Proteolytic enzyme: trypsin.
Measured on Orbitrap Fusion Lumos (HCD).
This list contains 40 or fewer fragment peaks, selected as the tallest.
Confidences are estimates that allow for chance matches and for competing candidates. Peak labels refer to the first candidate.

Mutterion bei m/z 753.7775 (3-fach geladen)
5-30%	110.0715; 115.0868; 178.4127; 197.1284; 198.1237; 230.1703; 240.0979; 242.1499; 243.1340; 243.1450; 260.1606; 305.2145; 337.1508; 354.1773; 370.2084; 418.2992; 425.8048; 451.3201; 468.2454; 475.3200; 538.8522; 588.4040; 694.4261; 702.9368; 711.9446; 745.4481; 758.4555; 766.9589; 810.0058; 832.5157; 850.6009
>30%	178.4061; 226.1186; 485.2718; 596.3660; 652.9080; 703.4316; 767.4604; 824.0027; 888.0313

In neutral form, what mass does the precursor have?
2258.311 Da, which is the difference m/z − 1.00728 multiplied by 3.

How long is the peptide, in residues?
Its length is 14 residues.

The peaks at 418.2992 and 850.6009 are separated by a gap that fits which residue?
The gap is 432.3017, which matches lysine (K) with a TMTpro tag, residue mass 432.3021.

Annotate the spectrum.
y2 +QL (260.1606), y4 +PQ (485.2718), b1 +(+304.21)-L (418.2992), b2 +K(+304.21) (850.6009), b2 2+ (425.8048), b4 2+ +PE (538.8522), b5 2+ +D (596.3660), b6 2+ +I (652.9080), b7 2+ +T (703.4316), b8 2+ +Q (767.4604), b9 2+ +I (824.0027), b10 2+ +Q (888.0313), y2-H2O (242.1499), y2-NH3 (243.1340), y3-H2O (370.2084), y4-NH3 (468.2454), b7-H2O 2+ (694.4261), b8-H2O 2+ (758.4555), QP-CO internal (198.1237), QP internal (226.1186), QPQ internal (354.1773), whole tag (305.2145)

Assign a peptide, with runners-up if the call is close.
(+304.21)-LK(+304.21)PEDITQIQPQQL
Confidence: confident